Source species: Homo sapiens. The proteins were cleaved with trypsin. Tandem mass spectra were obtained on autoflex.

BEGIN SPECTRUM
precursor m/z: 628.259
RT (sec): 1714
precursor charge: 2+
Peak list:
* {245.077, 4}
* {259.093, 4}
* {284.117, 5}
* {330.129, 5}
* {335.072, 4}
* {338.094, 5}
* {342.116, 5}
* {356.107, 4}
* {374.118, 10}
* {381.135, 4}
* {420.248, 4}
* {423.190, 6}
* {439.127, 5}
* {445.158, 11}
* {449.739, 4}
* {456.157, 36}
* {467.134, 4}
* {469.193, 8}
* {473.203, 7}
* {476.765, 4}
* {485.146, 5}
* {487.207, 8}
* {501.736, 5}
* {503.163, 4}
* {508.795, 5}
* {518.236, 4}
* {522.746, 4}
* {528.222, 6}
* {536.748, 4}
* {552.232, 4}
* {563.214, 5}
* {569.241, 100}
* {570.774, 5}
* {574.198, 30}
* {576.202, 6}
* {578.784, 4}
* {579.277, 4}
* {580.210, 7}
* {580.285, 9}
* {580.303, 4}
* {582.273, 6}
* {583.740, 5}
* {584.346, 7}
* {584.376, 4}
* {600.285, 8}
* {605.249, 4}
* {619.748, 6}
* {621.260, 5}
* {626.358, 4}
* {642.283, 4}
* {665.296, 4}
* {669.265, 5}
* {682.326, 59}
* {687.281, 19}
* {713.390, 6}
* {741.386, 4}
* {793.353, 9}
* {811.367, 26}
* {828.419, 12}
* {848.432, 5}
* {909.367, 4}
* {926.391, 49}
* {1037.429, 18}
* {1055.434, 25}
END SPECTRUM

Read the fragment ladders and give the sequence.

Precursor at m/z 628.259 and 2+, hence neutral mass 1254.503 Da.

y series, read from the C-terminus, starting from water plus a proton (19.018):
y2 342.116: +323.098 = tentatively C(+57.02) + Y, order unknown
y3 456.157: +114.041 = N
y4 569.241: +113.084 = L/I
y5 682.326: +113.085 = L/I
y6 811.367: +129.041 = E
y7 926.391: +115.024 = D
y8 1055.434: +129.043 = E
Subtract the last y ion from the whole peptide (MH+): 200.08 = tentatively A + E, order unknown

Starting from a proton (1.007), the b series reads from the N-terminus:
b? 330.129: +329.122 = an unassigned stretch
b? 445.158: +115.029 = D
b? 574.198: +129.040 = E
b? 687.281: +113.083 = L/I

What the steps support is <200.08>EDELLN<323.098>; they leave the rest open. Mass does not tell L from I, so L stands for either.

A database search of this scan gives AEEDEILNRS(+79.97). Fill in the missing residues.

The gap of 200.08 is AE, calculated 200.080.
The gap of 323.098 is RS(+79.97), calculated 323.099.
Whole peptide: calculated 1254.513 Da, measured 1254.503.

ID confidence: firm, 99%
Fragment annotation:
245.077  int ED
259.093  int EE
330.129  b_3
342.116  y_2
356.107  int EED-H2O
374.118  int EED
439.127  y_3-NH3
445.158  b_4
456.157  y_3
503.163  int EEDE
528.222  y_8^2
569.241  y_4
574.198  b_5
579.277  precursor-H3PO4^2
583.740  y_9-H2O^2
584.346  y_5-H3PO4
619.748  precursor-NH3^2
665.296  y_5-NH3
669.265  b_6-H2O
682.326  y_5
687.281  b_6
713.390  y_6-H3PO4
793.353  y_6-H2O
811.367  y_6
828.419  y_7-H3PO4
909.367  y_7-NH3
926.391  y_7
1037.429  y_8-H2O
1055.434  y_8